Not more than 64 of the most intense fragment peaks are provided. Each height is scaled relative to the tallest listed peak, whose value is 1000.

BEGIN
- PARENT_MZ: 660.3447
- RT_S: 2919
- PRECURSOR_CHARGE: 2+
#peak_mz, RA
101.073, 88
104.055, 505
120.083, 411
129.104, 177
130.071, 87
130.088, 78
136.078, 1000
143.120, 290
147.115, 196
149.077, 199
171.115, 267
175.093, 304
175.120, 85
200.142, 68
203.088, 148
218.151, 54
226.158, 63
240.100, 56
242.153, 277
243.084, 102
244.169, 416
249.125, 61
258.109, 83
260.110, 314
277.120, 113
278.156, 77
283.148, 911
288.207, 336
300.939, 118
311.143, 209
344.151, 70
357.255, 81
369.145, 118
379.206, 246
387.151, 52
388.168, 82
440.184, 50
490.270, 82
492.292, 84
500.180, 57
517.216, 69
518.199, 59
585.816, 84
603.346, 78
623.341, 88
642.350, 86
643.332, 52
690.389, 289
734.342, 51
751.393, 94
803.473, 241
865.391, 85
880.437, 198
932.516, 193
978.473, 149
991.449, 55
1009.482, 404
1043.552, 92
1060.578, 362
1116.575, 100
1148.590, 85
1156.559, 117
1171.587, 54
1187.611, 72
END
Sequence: MQQELSLSDLR, 99%
Modifications: none
Molecular formula: C54H94N16O20S
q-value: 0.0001
Neutral mass: 1318.675 Da
What each peak is: y1 175.120 | y2 288.207 | y4 490.270 | y6 690.389 | y7 803.473 | y8 932.516 | y9 1060.578 | b2 260.110 | b3 388.168 | b4 517.216 | y9-17 1043.552 | y10-18^2+ 585.816 | b2-17 243.084 | immonium Q 101.073 | immonium M 104.055

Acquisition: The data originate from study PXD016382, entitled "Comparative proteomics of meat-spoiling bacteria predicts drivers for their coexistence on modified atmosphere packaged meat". The enzyme used for digestion was trypsin. The fragmentation method was HCD, and the measurements were made on Q Exactive HF-X.